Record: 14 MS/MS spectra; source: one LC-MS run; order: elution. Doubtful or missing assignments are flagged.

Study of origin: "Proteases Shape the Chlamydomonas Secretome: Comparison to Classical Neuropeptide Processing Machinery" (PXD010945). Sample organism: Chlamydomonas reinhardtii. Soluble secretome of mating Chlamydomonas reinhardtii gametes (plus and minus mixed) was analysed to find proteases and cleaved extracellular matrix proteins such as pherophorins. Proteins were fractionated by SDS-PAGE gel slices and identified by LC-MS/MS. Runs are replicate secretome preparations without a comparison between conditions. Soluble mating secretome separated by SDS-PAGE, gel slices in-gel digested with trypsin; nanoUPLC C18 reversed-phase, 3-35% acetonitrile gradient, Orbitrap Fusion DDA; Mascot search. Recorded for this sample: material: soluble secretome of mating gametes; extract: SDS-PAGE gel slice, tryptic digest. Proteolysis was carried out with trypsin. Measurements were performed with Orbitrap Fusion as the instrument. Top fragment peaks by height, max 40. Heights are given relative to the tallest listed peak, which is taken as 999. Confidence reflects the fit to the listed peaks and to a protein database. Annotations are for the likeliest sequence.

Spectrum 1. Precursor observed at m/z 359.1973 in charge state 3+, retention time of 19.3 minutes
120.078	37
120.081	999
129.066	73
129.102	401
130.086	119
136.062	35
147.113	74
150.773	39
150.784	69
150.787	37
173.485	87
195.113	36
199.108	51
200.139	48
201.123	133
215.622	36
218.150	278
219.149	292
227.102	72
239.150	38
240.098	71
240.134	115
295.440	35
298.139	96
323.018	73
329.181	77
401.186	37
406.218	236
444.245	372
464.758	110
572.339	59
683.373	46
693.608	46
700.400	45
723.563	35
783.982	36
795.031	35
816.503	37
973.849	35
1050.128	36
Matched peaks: imm F = 120.081 | y1-H2O = 129.102 | y1-NH3 = 130.086 | y1 = 147.113 | internal-PE-CO = 199.108 | y2-H2O = 200.139 | y2-NH3 = 201.123 | y2 = 218.150 | a2 = 219.149 | internal-PE = 227.102 | internal-PEA = 298.139 | y3-H2O = 329.181 | y7-H2O²⁺ = 406.218 | y4 = 444.245 | y8²⁺ = 464.758 | y5 = 572.339 | y6-NH3 = 683.373 | y6 = 700.400
Candidate peptides:
- FVEQKPEAK	firm, 99%

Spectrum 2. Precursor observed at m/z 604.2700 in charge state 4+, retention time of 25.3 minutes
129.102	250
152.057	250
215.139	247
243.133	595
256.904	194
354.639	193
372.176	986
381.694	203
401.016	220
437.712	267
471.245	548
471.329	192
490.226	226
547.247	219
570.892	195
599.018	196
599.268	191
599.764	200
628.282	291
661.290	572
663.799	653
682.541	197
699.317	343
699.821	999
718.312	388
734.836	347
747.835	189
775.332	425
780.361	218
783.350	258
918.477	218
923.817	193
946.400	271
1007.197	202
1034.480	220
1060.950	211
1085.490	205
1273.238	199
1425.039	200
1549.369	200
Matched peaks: y4 = 490.226 | y5 = 547.247 | b11²⁺ = 599.764 | b12²⁺ = 628.282 | y7 = 661.290 | b13²⁺ = 663.799 | b14²⁺ = 699.317 | y8 = 718.312 | b15²⁺ = 734.836 | y9 = 775.332 | b17-NH3²⁺ = 783.350 | y12 = 946.400
Candidate peptides:
- KRPLDEDGDGDGAAAGGGGGGGGGEER	good, 90%

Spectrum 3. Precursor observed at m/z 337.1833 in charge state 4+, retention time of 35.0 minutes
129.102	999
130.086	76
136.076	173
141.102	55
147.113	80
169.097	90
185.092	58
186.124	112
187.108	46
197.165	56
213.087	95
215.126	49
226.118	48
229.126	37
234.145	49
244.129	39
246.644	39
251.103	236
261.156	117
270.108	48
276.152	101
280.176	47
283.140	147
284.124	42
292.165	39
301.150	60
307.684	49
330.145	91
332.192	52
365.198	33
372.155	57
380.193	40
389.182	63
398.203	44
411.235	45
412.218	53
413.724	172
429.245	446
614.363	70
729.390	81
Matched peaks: y1-H2O = 129.102 | y1-NH3 = 130.086 | imm Y = 136.076 | internal-PA-CO = 141.102 | y1 = 147.113 | internal-PA = 169.097 | internal-PD-CO = 185.092 | internal-GK = 186.124 | internal-PD = 213.087 | y4²⁺ = 215.126 | y2-NH3 = 244.129 | a2 = 251.103 | y2 = 261.156 | internal-PDG = 270.108 | y8³⁺ = 276.152 | internal-PAN = 283.140 | internal-YK = 292.165 | internal-DGK = 301.150 | y6²⁺ = 307.684 | y3 = 332.192 | y7²⁺ = 365.198 | b3-H2O = 389.182 | internal-PDGK = 398.203 | y4-H2O = 411.235 | y4-NH3 = 412.218 | y8²⁺ = 413.724 | y4 = 429.245 | y6 = 614.363 | y7 = 729.390
Candidate peptides:
- DYKIPDGKPANK	firm, 99%

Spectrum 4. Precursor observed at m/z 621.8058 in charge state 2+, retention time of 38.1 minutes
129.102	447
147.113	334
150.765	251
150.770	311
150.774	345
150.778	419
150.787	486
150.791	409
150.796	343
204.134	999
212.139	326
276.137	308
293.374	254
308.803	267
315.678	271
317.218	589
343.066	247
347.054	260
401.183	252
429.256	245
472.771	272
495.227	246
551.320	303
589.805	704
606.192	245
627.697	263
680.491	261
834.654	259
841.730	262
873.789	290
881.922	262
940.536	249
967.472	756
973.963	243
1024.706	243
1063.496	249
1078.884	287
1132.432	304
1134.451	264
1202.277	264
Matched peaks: y1-H2O = 129.102 | y1 = 147.113 | y2 = 204.134 | b2-CH4SO = 212.139 | b2 = 276.137 | y3 = 317.218 | y5 = 551.320 | precursor-CH4SO²⁺ = 589.805 | y9 = 967.472
Candidate peptides:
- M(+15.99)KDTAEAYLGK	firm, 99%

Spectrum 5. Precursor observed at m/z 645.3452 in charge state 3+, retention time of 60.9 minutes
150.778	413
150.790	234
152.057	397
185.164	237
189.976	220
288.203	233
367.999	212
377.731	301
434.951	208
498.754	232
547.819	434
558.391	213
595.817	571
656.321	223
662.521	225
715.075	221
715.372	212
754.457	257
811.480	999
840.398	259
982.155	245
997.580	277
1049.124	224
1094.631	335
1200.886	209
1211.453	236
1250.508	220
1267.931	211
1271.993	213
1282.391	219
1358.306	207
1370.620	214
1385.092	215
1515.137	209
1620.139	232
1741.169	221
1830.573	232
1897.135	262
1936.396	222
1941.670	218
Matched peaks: y8²⁺ = 377.731 | y12²⁺ = 547.819 | y8 = 754.457 | y9 = 811.480 | b7 = 840.398 | y11 = 997.580 | y12 = 1094.631
Candidate peptides:
- QQQQQQAPSVGPAAAAVVR	tentative, 60%

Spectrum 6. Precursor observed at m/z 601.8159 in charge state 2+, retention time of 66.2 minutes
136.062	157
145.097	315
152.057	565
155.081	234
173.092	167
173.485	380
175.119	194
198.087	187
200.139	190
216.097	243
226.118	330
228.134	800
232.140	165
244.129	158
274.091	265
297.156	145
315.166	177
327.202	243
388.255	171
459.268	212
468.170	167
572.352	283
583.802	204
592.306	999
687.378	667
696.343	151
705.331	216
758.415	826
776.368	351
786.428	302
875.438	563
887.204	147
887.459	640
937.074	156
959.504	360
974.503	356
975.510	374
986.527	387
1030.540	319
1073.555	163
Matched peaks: a2 = 145.097 | b2-H2O = 155.081 | b2 = 173.092 | b3-H2O = 226.118 | b3 = 244.129 | b4-H2O = 297.156 | b4 = 315.166 | y4 = 388.255 | y9 = 959.504 | y10 = 1030.540
Candidate peptides:
- ATAAEEELAGLK	good, 85%

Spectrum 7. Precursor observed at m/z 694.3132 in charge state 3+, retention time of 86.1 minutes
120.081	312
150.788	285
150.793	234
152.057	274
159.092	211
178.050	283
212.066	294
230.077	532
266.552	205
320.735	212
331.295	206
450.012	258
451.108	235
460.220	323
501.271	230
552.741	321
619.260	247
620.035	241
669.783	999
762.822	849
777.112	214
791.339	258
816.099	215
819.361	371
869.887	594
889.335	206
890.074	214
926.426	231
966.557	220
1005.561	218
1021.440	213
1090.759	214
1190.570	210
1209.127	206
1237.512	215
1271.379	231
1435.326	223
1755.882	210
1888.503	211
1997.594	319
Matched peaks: imm W = 159.092 | b2-H2O = 212.066 | b2 = 230.077 | y10²⁺ = 619.260 | y11²⁺ = 669.783 | y12²⁺ = 762.822 | y13²⁺ = 819.361 | y14²⁺ = 869.887 | y15²⁺ = 926.426 | y8 = 1021.440 | y10 = 1237.512
Candidate peptides:
- DNLTLWTSEMQDDDKNR	good, 90%

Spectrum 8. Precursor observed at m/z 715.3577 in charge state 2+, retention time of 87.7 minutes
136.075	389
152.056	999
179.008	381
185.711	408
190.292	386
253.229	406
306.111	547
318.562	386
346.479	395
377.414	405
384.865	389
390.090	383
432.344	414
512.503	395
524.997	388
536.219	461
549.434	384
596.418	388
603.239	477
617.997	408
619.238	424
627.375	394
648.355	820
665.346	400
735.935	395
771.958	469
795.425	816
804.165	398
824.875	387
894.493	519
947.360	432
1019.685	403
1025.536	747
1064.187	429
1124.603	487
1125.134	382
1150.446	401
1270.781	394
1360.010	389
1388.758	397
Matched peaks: b3 = 306.111 | b5 = 536.219 | y6 = 648.355 | y7 = 795.425 | y8 = 894.493 | y9 = 1025.536 | y10 = 1124.603
Candidate peptides:
- TGM(+15.99)VMVFGEITTK	good, 90%

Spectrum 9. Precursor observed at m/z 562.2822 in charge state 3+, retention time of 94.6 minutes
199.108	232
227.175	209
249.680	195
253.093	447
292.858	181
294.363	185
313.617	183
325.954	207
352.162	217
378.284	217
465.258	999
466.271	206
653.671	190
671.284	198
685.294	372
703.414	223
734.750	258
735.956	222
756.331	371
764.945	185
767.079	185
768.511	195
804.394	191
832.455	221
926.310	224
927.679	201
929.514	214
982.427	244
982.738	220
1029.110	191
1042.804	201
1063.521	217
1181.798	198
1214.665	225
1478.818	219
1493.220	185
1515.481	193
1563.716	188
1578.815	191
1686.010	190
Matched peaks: b2 = 253.093 | b3 = 352.162 | y8²⁺ = 465.258 | b6 = 685.294 | y6 = 703.414 | b7 = 756.331 | y7 = 832.455 | y8 = 929.514 | b9 = 982.427
Candidate peptides:
- DHVEGFAPEVAWVTK	good, 90%

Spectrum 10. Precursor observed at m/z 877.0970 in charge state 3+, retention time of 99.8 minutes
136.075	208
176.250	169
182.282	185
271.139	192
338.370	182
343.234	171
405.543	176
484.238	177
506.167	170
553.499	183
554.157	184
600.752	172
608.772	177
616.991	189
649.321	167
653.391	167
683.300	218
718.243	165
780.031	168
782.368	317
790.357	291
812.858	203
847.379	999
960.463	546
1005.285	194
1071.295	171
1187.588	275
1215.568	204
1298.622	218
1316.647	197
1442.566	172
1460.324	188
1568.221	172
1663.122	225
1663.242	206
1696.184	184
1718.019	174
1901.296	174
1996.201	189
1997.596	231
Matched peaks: imm Y = 136.075 | b3 = 271.139 | y14-H2O²⁺ = 649.321 | b7 = 683.300 | b8 = 782.368 | y8 = 790.357 | y9 = 847.379 | y10 = 960.463 | y13 = 1187.588 | b13 = 1215.568 | y14-NH3 = 1298.622
Candidate peptides:
- GVNPDEAVAYGAAVQGGILGGEGGDEVK	good, 90%

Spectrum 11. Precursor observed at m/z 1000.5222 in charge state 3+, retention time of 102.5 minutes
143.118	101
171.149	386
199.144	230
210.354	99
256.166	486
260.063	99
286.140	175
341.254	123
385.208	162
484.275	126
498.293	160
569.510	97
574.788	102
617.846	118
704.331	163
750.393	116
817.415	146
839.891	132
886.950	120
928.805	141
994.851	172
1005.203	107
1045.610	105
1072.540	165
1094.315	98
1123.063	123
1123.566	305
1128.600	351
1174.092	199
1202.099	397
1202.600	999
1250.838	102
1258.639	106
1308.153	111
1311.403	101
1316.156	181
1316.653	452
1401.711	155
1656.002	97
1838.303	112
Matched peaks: a2 = 171.149 | b2 = 199.144 | b3 = 256.166 | internal-GID = 286.140 | internal-VGID = 385.208 | b5 = 484.275 | y7 = 704.331 | y15²⁺ = 750.393 | y8 = 817.415 | y18²⁺ = 886.950 | precursor-NH3³⁺ = 994.851 | y22²⁺ = 1072.540 | y23²⁺ = 1123.063 | y23²⁺ iso1 = 1123.566 | y25²⁺ = 1202.099 | y25²⁺ iso1 = 1202.600 | y26²⁺ = 1258.639 | y27²⁺ = 1316.156 | y27²⁺ iso1 = 1316.653
Candidate peptides:
- VVGIDLGTTNSAVAAMEGGKPTIITNAEGGR	good, 90%

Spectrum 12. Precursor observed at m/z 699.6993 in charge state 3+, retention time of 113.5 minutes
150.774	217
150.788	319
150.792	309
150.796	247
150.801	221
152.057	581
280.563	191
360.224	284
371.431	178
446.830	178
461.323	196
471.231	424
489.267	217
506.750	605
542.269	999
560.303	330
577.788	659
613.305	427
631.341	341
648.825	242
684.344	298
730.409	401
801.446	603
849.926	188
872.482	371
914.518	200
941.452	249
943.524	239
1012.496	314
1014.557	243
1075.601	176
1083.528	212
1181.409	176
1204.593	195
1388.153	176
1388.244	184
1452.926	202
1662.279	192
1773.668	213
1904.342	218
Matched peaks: y4 = 360.224 | y5 = 489.267 | y6 = 560.303 | y7 = 631.341 | y8 = 730.409 | y9 = 801.446 | y10 = 872.482 | b10 = 941.452 | y11 = 943.524 | b11 = 1012.496 | y12 = 1014.557 | b12 = 1083.528
Candidate peptides:
- VGPSESEIAAAAAAAAVAAEAAAK	good, 90%

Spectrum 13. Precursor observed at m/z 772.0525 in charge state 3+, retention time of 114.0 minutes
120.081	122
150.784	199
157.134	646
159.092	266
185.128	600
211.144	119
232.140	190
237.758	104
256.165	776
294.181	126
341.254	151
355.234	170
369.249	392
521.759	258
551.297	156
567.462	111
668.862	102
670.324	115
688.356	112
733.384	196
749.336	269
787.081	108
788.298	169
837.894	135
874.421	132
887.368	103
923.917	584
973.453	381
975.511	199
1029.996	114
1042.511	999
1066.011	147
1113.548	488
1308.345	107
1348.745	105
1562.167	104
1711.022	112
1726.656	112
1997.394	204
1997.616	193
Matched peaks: imm F = 120.081 | a2 = 157.134 | imm W = 159.092 | b2 = 185.128 | b3 = 256.165 | y2 = 294.181 | a4 = 341.254 | b4 = 369.249 | y9²⁺ = 521.759 | y4 = 551.297 | y5 = 688.356 | y14²⁺ = 837.894 | y7 = 874.421 | y16²⁺ = 923.917 | y17²⁺ = 973.453 | y18²⁺ = 1029.996 | y9 = 1042.511 | y10 = 1113.548
Candidate peptides:
- ALALVGDFNNWAPAEGHWAFK	firm, 99%

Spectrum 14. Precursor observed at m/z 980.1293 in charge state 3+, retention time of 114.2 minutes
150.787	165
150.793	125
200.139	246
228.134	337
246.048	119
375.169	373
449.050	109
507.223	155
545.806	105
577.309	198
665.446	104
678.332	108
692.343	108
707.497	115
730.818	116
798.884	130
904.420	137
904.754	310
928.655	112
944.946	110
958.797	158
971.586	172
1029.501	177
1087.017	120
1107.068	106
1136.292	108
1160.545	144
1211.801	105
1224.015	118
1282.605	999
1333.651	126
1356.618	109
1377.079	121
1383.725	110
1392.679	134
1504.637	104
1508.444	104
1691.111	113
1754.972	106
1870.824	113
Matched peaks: a2 = 200.139 | b2 = 228.134 | b3 = 375.169 | internal-PFFD = 507.223 | y5 = 577.309 | y6 = 692.343 | y15²⁺ = 798.884 | y24³⁺ = 904.420 | y24³⁺ iso1 = 904.754 | precursor-CH4SO³⁺ = 958.797 | y19²⁺ = 1029.501 | y20²⁺ = 1087.017 | y21²⁺ = 1160.545 | y23²⁺ = 1282.605 | y13 = 1392.679
Candidate peptides:
- NLM(+15.99)PFFDVAYQGFATGDLDKDAYAPR	good, 90%